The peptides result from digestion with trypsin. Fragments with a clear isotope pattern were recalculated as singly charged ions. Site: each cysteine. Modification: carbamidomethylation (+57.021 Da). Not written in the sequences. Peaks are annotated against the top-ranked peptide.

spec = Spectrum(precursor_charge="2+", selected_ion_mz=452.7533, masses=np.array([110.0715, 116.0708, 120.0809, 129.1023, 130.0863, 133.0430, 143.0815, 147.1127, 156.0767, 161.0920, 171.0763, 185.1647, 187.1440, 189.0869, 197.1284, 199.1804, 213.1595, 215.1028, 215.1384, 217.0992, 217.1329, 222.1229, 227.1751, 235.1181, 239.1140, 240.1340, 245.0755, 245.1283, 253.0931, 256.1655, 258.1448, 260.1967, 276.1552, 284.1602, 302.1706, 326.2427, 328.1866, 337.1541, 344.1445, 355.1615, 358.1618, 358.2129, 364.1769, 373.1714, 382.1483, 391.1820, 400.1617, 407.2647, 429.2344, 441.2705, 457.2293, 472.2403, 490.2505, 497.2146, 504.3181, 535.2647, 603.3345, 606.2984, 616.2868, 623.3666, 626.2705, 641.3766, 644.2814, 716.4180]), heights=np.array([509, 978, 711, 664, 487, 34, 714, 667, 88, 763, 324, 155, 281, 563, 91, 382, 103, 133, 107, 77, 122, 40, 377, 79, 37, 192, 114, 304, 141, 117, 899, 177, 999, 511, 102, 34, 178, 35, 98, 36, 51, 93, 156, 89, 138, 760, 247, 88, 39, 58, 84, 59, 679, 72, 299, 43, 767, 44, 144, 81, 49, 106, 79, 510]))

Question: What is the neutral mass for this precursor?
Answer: The value is 903.492 Da, the product of (m/z − 1.00728) and 2.

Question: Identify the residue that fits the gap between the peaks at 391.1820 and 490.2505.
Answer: Measured gap 99.0685 versus residue mass 99.0684: a match to valine (V).

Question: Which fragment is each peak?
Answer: y1 +K (147.1127), y2 +E (276.1552), y3 +D (391.1820), y4 +V (490.2505), y5 +L (603.3345), y6 +L (716.4180), b2 +ST (189.0869), b3 +L (302.1706), y1-18 (129.1023), y1-17 (130.0863), y2-18 (258.1448), y3-18 (373.1714), y4-18 (472.2403), b2-18 (171.0763), b3-18 (284.1602), a2 (161.0920), int LV-28 (185.1647), int TL-28 (187.1440), int TL-18 (197.1284), int LL-28 (199.1804), int LV (213.1595), int VD (215.1028), int TL (215.1384), int LL (227.1751), int DE (245.0755), int LLV (326.2427), int LVD (328.1866), int VDE (344.1445), int LLVD (441.2705), int LVDE (457.2293)

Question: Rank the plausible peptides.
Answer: STLLVDEK (confident, 99%)